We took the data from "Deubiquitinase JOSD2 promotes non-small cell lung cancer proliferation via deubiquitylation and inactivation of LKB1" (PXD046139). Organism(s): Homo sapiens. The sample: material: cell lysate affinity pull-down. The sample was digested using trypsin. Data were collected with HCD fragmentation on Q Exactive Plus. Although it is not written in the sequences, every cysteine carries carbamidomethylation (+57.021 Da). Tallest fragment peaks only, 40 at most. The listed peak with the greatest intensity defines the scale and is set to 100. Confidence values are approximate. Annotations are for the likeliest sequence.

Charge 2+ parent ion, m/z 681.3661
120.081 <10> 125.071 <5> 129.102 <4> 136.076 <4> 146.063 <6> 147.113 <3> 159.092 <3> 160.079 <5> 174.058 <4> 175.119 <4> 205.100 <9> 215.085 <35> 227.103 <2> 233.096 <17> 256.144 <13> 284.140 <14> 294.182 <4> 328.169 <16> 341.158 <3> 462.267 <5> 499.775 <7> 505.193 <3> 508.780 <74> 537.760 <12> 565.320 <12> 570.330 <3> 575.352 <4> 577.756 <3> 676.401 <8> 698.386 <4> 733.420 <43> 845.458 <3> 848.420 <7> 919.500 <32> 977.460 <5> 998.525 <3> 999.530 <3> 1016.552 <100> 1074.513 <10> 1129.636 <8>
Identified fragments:
* 175.119 = y1
* 462.267 = y4
* 575.352 = y5
* 676.401 = y6
* 733.420 = y7
* 919.500 = y8
* 1016.552 = y9
* 508.780 = y9 2+
* 1129.636 = y10
* 565.320 = y10 2+
* 233.096 = b2
* 999.530 = y9-NH3
* 499.775 = y9-H2O 2+
* 215.085 = b2-H2O
* 328.169 = b3-H2O
* 205.100 = a2
* 256.144 = int(PW-CO)
* 284.140 = int(PW)
* 341.158 = int(PWG)
* 159.092 = imm(W)
Putative peptide: MTLPWGTLSSLR (confidence 0.99)
Modified residues: none
Chemical formula: C61H100N16O17S
Mass error: +0.2 ppm
Backbone bonds with an ion: 8 of 11
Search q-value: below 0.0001
Taxon: Homo sapiens
Measured neutral mass: 1360.718 Da
Order taken from the database: M1-T2, S9-L11